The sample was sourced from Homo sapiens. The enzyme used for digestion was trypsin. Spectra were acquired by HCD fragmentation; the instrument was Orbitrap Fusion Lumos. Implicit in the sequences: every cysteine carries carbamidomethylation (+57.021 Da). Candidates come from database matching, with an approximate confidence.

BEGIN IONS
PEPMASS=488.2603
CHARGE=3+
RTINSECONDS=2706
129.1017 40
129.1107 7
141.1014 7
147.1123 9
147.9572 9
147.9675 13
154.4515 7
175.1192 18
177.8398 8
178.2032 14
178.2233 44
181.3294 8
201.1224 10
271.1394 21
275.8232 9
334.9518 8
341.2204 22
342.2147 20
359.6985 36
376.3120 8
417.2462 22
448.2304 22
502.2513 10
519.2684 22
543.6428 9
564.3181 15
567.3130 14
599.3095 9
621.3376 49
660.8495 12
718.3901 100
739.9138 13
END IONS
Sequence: VK(gg)TSSQPGFLER - almost certain
Modifications: a diglycine remnant of ubiquitin on K2
Molecular formula: C63H103N19O21
Calculated mass: 1461.7576 Da
Precursor error: +1.0 ppm
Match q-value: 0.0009
Protein match: Transmembrane protein 43 (TMEM43, Q9BTV4)
Residues the ladder does not order: V1-K2, T3-Q6, L10-E11
Ion assignments: y6 718.3901 | y5 621.3376 | y6++ 359.6985 | y3 417.2462 | b2 342.2147 | y1 175.1192 | y4 564.3181 | y9-NH3++ 502.2513